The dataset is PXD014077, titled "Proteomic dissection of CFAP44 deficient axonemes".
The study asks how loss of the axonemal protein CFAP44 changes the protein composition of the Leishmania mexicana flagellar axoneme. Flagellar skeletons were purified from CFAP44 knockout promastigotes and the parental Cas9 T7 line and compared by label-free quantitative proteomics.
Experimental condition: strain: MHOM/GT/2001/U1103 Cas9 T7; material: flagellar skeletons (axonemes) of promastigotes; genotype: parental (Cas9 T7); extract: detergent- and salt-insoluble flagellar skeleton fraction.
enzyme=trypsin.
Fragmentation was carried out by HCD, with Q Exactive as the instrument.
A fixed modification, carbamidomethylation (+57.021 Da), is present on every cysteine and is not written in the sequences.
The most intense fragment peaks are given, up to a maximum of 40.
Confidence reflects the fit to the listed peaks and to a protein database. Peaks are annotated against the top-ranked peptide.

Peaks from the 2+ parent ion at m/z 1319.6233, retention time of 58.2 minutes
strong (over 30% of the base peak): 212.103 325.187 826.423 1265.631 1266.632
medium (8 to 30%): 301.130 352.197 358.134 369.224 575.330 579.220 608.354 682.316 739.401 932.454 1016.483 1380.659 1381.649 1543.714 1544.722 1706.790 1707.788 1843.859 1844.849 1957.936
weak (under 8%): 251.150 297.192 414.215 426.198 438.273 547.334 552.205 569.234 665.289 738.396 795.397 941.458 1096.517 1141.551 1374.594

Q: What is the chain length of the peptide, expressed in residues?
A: 24 residues in total.

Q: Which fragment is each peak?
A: 212.103 [internal PN] | 251.150 [internal LH] | 301.130 [internal HY] | 325.187 [internal PNI] | 352.197 [y3-NH3] | 358.134 [b4] | 369.224 [y3] | 414.215 [internal LHY] | 438.273 [internal PNIL] | 552.205 [b6-NH3] | 569.234 [b6] | 575.330 [internal PNILH] | 579.220 [internal HYYD] | 608.354 [y6] | 665.289 [b7-NH3] | 682.316 [b7] | 738.396 [internal PNILHY] | 739.401 [y7] | 795.397 [b8] | 826.423 [y8] | 932.454 [b9] | 941.458 [y9] | 1265.631 [y12] | 1266.632 [y12 13C] | 1380.659 [y13] | 1543.714 [y14] | 1544.722 [y14 13C] | 1706.790 [y15] | 1707.788 [y15 13C] | 1843.859 [y16]

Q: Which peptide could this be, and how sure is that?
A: NAGDPNILHYYDPNIDSMPAAPPR
Chance of being right: 99%

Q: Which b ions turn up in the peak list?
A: b4, b6, b7, b8 and b9.

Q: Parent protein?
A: Flagellum targeting protein kharon1 (LMXM_36_5850, E9AU20), residues 458 to 481.